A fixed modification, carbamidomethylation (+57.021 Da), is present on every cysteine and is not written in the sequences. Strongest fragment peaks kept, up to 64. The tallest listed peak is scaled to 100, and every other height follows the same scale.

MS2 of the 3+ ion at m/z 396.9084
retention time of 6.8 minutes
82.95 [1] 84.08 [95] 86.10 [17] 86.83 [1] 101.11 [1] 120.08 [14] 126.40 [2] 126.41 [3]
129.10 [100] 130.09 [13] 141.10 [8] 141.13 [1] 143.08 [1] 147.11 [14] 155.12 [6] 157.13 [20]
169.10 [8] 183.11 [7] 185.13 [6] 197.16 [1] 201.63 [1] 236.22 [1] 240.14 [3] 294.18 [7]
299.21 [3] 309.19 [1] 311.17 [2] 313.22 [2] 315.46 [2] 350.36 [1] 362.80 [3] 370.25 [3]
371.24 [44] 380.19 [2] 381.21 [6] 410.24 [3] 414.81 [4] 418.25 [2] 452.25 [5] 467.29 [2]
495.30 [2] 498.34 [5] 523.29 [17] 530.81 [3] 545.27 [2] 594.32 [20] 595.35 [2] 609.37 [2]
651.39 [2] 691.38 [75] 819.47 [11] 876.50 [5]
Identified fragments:
- 147.11: y1
- 294.18: y2
- 381.21: y3
- 452.25: y4
- 523.29: y5
- 594.32: y6
- 691.38: y7
- 819.47: y8
- 410.24: y8^2
- 876.50: y9
- 495.30: y10^2
- 530.81: y11^2
- 313.22: b3
- 370.25: b4
- 498.34: b5
- 129.10: y1-H2O
- 130.09: y1-NH3
- 183.11: b2-NH3
- 101.11: a1
- 141.10: int(PA-CO)
- 143.08: int(AA)
- 157.13: int(AL-CO)
- 169.10: int(PA)
- 185.13: int(AL)
- 240.14: int(PAA)
- 299.21: int(LGK)
- 311.17: int(PAAA)
- 545.27: int(PAAASF)
- 84.08: immonium K-NH3
- 86.10: immonium L/I
- 120.08: immonium F
Shortlist: {"KALGKPAAASFK": "high, 99%"}
Mods: none
Precursor mass error: +0.6 ppm
Bonds covered: 11 of 11
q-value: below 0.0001
Protein: MGS-like domain-containing protein (SMACR_05730, A0A8S8ZBR0)
Order not shown by the fragments: none

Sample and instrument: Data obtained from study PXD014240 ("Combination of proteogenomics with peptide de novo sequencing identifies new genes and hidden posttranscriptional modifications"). Derived from Sordaria macrospora. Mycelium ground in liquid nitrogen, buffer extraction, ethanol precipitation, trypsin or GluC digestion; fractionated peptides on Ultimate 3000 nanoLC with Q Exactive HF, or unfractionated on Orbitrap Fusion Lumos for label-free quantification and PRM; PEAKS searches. Sample conditions: strain: R19027 (wild type); genotype: wild type; genome: PRJNA391581; material: mycelium; time: 7 days; medium: BMM liquid medium; method: trypsin digestion, pH 8. Protease for the digest: trypsin.